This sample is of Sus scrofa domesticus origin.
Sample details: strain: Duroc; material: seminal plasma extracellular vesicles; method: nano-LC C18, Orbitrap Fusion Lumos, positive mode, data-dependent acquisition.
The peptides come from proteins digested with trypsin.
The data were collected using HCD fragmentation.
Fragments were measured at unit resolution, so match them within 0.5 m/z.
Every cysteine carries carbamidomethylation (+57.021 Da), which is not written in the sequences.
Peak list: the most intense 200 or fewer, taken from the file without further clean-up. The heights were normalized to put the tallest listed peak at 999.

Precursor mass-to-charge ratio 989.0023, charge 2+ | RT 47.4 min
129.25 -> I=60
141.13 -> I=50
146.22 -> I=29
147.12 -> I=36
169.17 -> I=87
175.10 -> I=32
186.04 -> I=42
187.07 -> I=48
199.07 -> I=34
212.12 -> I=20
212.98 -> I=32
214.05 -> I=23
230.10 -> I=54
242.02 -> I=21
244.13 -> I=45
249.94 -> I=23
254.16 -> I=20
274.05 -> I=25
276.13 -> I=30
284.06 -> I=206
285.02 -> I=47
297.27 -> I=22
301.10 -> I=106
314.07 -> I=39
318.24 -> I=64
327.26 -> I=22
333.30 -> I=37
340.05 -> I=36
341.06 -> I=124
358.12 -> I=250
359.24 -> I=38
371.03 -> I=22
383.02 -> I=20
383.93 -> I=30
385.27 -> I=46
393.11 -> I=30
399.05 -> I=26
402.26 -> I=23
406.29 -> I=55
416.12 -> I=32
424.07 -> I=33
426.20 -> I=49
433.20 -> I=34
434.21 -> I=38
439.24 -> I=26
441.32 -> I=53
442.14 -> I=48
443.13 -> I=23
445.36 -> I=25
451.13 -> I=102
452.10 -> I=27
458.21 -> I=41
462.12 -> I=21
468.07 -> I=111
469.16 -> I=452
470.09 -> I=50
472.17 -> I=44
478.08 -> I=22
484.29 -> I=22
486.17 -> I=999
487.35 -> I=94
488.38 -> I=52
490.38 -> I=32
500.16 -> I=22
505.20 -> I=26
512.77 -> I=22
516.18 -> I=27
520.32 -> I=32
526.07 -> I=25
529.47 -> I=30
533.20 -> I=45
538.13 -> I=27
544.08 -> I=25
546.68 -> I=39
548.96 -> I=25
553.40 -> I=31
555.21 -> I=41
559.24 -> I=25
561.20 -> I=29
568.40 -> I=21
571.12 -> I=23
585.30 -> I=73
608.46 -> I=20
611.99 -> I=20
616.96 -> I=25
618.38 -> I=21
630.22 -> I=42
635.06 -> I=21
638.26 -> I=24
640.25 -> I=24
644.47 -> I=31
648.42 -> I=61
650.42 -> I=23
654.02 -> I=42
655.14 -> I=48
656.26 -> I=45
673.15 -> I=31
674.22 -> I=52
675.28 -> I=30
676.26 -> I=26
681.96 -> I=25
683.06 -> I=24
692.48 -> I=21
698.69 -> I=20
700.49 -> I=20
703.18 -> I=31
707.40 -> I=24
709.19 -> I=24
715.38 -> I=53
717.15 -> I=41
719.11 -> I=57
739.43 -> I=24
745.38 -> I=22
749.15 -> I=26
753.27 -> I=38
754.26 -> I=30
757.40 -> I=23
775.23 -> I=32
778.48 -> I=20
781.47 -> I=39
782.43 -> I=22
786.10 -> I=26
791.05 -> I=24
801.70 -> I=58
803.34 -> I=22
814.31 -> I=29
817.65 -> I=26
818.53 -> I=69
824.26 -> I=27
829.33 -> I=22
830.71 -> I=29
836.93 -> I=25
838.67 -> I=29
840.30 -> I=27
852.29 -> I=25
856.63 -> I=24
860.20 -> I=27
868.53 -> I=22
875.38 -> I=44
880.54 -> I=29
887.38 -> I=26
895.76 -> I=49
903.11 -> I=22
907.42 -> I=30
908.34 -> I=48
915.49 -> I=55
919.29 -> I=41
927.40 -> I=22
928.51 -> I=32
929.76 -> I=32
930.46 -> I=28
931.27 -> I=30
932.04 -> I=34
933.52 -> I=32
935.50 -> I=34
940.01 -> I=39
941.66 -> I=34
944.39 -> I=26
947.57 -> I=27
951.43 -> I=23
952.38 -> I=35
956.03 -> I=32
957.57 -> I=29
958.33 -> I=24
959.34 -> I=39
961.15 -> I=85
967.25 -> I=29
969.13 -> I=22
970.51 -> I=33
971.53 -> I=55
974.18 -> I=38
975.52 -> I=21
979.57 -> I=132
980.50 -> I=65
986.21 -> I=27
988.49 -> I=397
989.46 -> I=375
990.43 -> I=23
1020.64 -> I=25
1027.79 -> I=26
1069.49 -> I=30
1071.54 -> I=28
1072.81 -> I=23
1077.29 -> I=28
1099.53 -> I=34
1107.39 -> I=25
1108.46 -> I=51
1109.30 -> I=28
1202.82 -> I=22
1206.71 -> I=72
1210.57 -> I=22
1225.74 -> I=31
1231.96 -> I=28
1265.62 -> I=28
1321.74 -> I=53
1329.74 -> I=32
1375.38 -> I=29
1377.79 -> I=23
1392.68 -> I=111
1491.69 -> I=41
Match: TKTETITGFQVDAVPANGQ
Probability correct: 99%
Chemical formula: C85H137N23O31
Explained intensity: 24%
Backbone bonds with an ion: 8 of 18
Residues the ladder does not order: T1-K2, T3-F9, Q10-V11, P15-A16, N17-G18
Marked peaks:
m/z 147.12: y1
m/z 318.24: y3
m/z 486.17: y5
m/z 585.30: y6
m/z 230.10: b2
m/z 979.57: b9
m/z 1206.71: b11
m/z 1321.74: b12
m/z 1392.68: b13
m/z 301.10: y3-NH3
m/z 469.16: y5-NH3
m/z 212.12: b2-H2O
m/z 757.40: b7-H2O
m/z 470.09: y5-NH3 iso1
m/z 487.35: y5 iso1